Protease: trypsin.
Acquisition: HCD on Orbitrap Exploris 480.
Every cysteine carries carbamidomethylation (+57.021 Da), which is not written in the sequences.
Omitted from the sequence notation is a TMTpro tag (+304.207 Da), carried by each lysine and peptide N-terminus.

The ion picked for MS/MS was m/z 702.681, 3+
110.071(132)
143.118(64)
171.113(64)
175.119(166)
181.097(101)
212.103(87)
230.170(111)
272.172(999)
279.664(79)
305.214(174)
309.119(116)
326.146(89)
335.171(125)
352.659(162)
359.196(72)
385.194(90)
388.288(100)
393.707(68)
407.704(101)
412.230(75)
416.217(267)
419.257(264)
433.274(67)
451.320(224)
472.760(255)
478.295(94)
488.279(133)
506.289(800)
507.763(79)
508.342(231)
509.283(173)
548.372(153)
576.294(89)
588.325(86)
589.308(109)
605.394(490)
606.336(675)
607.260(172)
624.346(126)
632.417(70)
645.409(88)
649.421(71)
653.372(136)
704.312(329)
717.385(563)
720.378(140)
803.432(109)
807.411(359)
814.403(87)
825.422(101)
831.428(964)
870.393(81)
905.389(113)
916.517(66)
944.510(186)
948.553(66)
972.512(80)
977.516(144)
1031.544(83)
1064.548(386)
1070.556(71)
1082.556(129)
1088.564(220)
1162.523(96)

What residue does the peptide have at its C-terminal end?
It is arginine (R).

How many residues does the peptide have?
It contains 17 residues.

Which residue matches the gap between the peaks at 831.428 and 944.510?
Here the gap is 113.082, a match for leucine or isoleucine (L/I) with its residue mass of 113.084.

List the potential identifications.
NSPNNISGISNPPGT(ph)PR (almost certain, 99%)

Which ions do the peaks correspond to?
y1 at 175.119, y2 at 272.172, y5 at 607.260, y6 at 704.312, y6(2+) at 352.659, y8 at 905.389, y11 at 1162.523, b1 at 419.257, b2 at 506.289, b4 at 717.385, b5 at 831.428, b6 at 944.510, b7 at 1031.544, b8 at 1088.564, y4-H3PO4 at 412.230, y5-H3PO4 at 509.283, y6-H3PO4 at 606.336, y7-H3PO4 at 720.378, y8-H3PO4 at 807.411, y10-H3PO4 at 977.516, y11-H3PO4 at 1064.548, b2-H2O at 488.279, b5-NH3 at 814.403, b8-H2O at 1070.556, a2 at 478.295, a5 at 803.432, a6 at 916.517, int. GI-CO at 143.118, int. GI at 171.113, int. PN at 212.103, int. PNN at 326.146, tag ion at 305.214

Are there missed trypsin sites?
The peptide contains none.

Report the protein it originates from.
Single-stranded DNA-binding protein 3 (SSBP3, Q9BWW4), residues 346 to 362.